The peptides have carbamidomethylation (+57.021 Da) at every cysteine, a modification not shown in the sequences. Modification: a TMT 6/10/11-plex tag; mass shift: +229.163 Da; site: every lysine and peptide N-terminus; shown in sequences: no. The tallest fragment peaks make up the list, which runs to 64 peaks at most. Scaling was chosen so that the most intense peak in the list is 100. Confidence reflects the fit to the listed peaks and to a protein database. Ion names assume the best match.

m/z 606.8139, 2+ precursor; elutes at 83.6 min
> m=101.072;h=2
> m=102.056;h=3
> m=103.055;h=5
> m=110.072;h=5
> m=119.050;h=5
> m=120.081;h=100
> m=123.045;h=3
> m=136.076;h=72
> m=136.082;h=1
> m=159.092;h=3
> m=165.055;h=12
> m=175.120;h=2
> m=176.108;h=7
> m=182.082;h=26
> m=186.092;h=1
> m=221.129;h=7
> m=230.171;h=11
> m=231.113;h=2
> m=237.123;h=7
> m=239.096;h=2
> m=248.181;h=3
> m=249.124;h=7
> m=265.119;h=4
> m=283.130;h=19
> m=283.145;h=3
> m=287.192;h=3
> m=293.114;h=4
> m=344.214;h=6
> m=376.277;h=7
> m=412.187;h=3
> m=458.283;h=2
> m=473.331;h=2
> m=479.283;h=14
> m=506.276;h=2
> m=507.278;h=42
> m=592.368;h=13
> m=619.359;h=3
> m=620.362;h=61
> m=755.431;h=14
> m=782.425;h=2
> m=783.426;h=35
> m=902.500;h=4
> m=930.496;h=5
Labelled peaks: y1 182.082 | y2 283.130 | b1 287.192 | b2 344.214 | b3 507.278 | b4 620.362 | b5 783.426 | b6 930.496 | y2-H2O 265.119 | y3-H2O 412.187 | a3 479.283 | a4 592.368 | a5 755.431 | a6 902.500 | int(FT-CO) 221.129 | int(FT-H2O) 231.113 | int(FT) 249.124 | imm(F) 120.081 | imm(Y) 136.076 | tag ion 230.171
Putative peptide: GGYLYFTY (99%)
Chemical formula: C58[13C]4H82N9[15N]O15
Theoretical neutral mass: 1211.6066 Da
Precursor error: +5.5 ppm
Share of listed intensity explained: 84%
Cleavages seen: 7 of 7
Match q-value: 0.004
Specificity: one end was not made by the enzyme

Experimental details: The biological source of the sample is Oreochromis niloticus niloticus. Conditions of this sample: fraction: 5. The enzyme used for digestion was trypsin. Fragmentation by HCD; spectra measured on Q Exactive.